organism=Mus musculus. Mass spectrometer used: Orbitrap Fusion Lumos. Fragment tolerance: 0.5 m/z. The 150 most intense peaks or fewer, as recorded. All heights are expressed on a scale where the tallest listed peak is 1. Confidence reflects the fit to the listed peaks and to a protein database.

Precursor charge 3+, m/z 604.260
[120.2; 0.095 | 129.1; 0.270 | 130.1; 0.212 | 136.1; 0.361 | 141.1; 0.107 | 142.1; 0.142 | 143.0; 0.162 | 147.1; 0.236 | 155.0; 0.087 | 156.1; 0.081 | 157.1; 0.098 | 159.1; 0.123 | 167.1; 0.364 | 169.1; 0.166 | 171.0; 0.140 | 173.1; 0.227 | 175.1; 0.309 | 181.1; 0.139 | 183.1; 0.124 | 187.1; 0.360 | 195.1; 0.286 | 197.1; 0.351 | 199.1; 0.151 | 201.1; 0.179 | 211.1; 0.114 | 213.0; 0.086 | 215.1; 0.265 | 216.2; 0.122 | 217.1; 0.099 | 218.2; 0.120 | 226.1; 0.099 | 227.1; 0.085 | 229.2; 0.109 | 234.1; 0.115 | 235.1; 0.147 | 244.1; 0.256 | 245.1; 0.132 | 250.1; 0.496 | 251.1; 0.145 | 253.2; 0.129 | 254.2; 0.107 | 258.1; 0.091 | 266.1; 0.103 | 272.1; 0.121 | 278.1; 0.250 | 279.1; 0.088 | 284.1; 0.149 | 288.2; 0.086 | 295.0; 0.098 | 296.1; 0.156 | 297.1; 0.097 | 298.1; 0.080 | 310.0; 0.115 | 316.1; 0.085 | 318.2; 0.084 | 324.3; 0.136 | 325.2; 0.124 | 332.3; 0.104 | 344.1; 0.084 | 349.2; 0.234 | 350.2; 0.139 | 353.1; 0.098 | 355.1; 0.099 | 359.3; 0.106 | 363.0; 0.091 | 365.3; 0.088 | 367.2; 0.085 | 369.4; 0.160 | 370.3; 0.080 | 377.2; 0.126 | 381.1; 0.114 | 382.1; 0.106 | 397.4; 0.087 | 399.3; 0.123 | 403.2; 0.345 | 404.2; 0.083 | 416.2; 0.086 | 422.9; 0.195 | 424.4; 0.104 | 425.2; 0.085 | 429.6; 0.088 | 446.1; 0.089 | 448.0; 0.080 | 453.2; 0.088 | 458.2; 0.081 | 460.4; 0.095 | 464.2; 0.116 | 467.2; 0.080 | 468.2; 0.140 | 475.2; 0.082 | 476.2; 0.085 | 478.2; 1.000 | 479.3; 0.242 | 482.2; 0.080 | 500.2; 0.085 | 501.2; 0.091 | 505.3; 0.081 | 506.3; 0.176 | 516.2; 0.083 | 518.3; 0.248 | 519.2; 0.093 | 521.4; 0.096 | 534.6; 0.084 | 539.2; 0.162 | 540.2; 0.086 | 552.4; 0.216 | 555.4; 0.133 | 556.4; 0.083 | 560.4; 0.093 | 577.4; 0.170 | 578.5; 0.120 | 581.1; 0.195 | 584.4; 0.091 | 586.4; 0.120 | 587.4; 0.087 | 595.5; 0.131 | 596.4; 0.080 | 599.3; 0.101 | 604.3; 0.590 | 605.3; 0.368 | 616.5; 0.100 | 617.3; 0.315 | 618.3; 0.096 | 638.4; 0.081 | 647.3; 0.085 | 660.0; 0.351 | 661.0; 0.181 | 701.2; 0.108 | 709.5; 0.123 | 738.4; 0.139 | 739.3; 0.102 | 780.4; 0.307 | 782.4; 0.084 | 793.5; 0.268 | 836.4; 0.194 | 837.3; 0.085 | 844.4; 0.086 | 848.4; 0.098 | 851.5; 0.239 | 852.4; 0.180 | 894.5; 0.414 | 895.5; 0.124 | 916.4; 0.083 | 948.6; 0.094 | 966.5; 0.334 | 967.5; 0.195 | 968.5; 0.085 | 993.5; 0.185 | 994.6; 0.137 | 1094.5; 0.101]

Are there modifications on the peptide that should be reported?
Yes, as follows: phosphorylation on S2.

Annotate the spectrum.
y(1): 175.1
y(3): 403.2
y(4): 518.3
y(5): 617.3
y(6): 780.4
y(7): 851.5
y(8): 966.5
y(9) 2+: 552.4
y(11) 2+: 616.5
y(12) 2+: 660.0
y(13) 2+: 709.5
b(10) 2+: 516.2
b(12) 2+: 647.3
y(1)-H2O: 157.1
y(2)-H2O: 272.1
b(2)-H3PO4: 199.1
b(3)-H3PO4: 296.1
b(5)-H3PO4: 482.2
imm(Y): 136.1
y(3) M+1: 404.2
y(4) M+1: 519.2
y(5) M+1: 618.3
y(8) M+1: 967.5

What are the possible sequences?
#1 ES[Phospho]PVSAGHDAYVDLDR (firm)

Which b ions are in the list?
b10 and b12.